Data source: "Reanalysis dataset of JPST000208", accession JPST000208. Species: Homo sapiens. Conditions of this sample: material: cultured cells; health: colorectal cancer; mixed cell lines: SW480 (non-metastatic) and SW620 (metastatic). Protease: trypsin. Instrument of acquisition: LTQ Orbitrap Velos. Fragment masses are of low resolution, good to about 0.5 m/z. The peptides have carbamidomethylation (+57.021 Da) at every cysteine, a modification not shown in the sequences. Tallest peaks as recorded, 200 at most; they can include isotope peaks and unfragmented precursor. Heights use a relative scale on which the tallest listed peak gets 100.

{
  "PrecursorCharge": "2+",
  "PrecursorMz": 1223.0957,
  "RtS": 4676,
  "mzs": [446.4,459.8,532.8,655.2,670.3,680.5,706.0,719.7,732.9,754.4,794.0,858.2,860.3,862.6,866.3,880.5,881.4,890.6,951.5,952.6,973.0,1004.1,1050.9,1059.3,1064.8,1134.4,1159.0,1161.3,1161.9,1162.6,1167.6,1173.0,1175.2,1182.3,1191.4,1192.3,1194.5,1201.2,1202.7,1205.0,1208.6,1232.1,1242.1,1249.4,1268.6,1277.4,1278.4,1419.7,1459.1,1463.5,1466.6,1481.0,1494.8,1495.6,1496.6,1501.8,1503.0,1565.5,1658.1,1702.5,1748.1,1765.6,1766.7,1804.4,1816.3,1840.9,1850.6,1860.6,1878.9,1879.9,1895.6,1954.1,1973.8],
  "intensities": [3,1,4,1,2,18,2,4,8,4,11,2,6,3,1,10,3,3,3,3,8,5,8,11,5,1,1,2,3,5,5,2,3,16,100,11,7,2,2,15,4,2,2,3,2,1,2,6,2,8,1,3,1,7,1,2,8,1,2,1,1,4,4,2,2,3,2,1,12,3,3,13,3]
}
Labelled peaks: [(680.5, "y5"), (880.5, "y7 +SI"), (951.5, "y8 +A"), (1064.8, "y9 +I"), (1878.9, "y17"), (1004.1, "y18++ +K"), (1494.8, "b13"), (862.6, "y7-H2O"), (1059.3, "y19-H2O++"), (1879.9, "y17 iso1")]
Candidate peptides:
1) M[+15.9949]YQKGQETSTNPIASIFAWTR, probability 0.90
Monoisotopic mass: 2444.1794 Da
Precursor mass error: -1.1 ppm
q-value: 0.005
From protein: Isocitrate dehydrogenase [NADP] cytoplasmic (IDH1, O75874)
Neutral mass: 2444.177 Da